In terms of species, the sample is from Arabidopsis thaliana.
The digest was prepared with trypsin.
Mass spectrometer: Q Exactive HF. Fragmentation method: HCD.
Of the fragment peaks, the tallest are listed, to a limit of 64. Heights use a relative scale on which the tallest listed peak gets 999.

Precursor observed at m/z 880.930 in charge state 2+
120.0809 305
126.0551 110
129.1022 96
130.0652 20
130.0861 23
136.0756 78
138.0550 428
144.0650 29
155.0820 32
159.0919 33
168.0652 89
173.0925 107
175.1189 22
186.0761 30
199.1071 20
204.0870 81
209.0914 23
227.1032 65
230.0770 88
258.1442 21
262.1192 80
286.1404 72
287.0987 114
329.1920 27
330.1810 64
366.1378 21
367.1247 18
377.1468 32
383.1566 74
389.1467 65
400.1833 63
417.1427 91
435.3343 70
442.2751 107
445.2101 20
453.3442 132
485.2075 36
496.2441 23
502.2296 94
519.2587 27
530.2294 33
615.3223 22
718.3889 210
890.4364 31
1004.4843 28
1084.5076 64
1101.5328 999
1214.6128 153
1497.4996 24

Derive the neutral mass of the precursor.
From (m/z − 1.00728) × 2 we get 1759.845 Da.

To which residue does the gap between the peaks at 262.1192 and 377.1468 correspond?
Between the peaks lies a gap of 115.0276, matching aspartate (D), for which the residue mass is 115.0269.

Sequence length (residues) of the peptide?
Residue count: 16.

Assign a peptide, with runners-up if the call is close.
FNDGLLPNGDFELGPR
Assignment confidence: 99%

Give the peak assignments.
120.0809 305 immonium F
126.0551 110 unassigned
129.1022 96 unassigned
130.0652 20 unassigned
130.0861 23 unassigned
136.0756 78 unassigned
138.0550 428 unassigned
144.0650 29 unassigned
155.0820 32 int(GP)
159.0919 33 unassigned
168.0652 89 unassigned
173.0925 107 unassigned
175.1189 22 y1
186.0761 30 unassigned
199.1071 20 unassigned
204.0870 81 unassigned
209.0914 23 unassigned
227.1032 65 unassigned
230.0770 88 int(ND)
258.1442 21 unassigned
262.1192 80 b2
286.1404 72 int(DGL)
287.0987 114 int(NDG)
329.1920 27 y3
330.1810 64 unassigned
366.1378 21 unassigned
367.1247 18 unassigned
377.1468 32 b3
383.1566 74 unassigned
389.1467 65 unassigned
400.1833 63 int(NDGL)
417.1427 91 b4-NH3
435.3343 70 unassigned
442.2751 107 y4
445.2101 20 unassigned
453.3442 132 unassigned
485.2075 36 unassigned
496.2441 23 unassigned
502.2296 94 unassigned
519.2587 27 unassigned
530.2294 33 b5-NH3
615.3223 22 unassigned
718.3889 210 y6
890.4364 31 y8
1004.4843 28 y9
1084.5076 64 y10-NH3
1101.5328 999 y10
1214.6128 153 y11
1497.4996 24 unassigned

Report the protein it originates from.
Protein BIIDXI (BDX, Q8LAR0), residues 22 to 37; the same sequence is also encoded elsewhere (other genes: 1).

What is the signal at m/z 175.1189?
The ion at m/z 175.1189 is y1, corresponding to the last residue (R), charge 1+.

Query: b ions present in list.
b2 and b3.